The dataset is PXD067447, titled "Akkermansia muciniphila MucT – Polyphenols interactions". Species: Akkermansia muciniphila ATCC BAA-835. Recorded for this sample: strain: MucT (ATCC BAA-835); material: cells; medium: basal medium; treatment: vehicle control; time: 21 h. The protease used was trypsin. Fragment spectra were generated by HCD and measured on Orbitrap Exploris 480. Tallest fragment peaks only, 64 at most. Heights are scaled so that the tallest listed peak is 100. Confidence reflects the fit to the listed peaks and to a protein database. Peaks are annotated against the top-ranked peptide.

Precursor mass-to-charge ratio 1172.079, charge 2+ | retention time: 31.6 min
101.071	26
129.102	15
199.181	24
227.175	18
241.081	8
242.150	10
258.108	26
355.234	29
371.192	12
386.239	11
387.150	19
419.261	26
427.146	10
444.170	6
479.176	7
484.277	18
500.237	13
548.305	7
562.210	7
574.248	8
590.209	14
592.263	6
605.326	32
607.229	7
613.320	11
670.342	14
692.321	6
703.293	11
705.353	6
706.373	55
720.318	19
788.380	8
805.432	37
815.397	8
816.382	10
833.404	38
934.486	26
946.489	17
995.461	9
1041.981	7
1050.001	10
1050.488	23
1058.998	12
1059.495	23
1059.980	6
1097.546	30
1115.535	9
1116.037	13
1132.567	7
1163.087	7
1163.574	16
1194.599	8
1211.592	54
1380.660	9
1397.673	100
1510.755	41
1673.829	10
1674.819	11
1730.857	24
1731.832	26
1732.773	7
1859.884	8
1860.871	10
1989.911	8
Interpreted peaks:
1397.673  y12
706.373  y7
1211.592  y11
1510.755  y13
833.404  b7
605.326  y6
1097.546  y10
355.234  b3
101.071  Q immonium
419.261  y4
258.108  internal-QE
934.486  y9
199.181  a2
1059.495  y18 2+ isotope
1050.488  y18-NH3 2+
387.150  internal-QEE
484.277  b4
227.175  b2
946.489  b8
1163.574  precursor-NH3 2+
129.102  y1-H2O
670.342  b6
1116.037  y19 2+ isotope
500.237  internal-LQEE
371.192  internal-LQE
1058.998  y18 2+
1674.819  y14 isotope
613.320  b5
816.382  b7-NH3
242.150  internal-LQ
1673.829  y14
1115.535  y19 2+
1859.884  y16
815.397  b7-H2O
548.305  y5
1132.567  b9
479.176  internal-EEGY
444.170  internal-QEEG
Candidate: ILQEEGYIWNYEVTGEGSKK
P(correct): 0.99
Modified residues: none | Monoisotopic mass: 2342.1430 Da | Cleavages seen: 15 of 19 | Organism: Akkermansia muciniphila | Measured neutral mass: 2342.143 Da | Order not shown by the fragments: E12-V13, G17-K20